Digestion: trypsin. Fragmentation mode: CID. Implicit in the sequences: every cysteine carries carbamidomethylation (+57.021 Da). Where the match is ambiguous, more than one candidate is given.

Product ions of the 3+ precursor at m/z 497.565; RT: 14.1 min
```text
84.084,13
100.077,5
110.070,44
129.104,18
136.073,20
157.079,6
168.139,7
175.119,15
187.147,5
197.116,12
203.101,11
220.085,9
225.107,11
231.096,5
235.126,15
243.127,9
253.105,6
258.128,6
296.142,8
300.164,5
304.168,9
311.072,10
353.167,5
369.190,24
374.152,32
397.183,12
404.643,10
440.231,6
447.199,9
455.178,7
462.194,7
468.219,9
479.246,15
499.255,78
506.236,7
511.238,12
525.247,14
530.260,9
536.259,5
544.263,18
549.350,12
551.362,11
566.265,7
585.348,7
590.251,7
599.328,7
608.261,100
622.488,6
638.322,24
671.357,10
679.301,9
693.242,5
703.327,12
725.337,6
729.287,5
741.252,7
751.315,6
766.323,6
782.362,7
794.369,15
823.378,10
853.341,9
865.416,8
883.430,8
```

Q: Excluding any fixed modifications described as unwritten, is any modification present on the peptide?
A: Modified: yes (oxidation on M14).

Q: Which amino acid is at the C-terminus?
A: A, that is, alanine.

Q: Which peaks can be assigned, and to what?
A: {"374.15": "y3+", "608.26": "y5+", "679.30": "y6+", "766.32": "y7+", "397.18": "b4+", "468.22": "b5+", "525.25": "b6+", "638.32": "b7+", "883.43": "b10+", "544.26": "y5-CH4SO+", "794.37": "b9-H2O+", "865.42": "b10-H2O+", "369.19": "a4+", "110.07": "immonium H"}

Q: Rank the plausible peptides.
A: ATSHAGLSSAPHHM[Oxidation]A, 0.98

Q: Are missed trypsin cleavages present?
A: No site was missed.

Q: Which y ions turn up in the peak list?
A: y3, y5, y6 and y7.

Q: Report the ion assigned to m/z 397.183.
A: The m/z 397.183 peak is b4+, meaning the first 4 residues (ATSH), charge 1+.

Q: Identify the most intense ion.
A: Ion y5+ is the peak at m/z 608.261: the last 5 residues (PHHMA), charge 1+.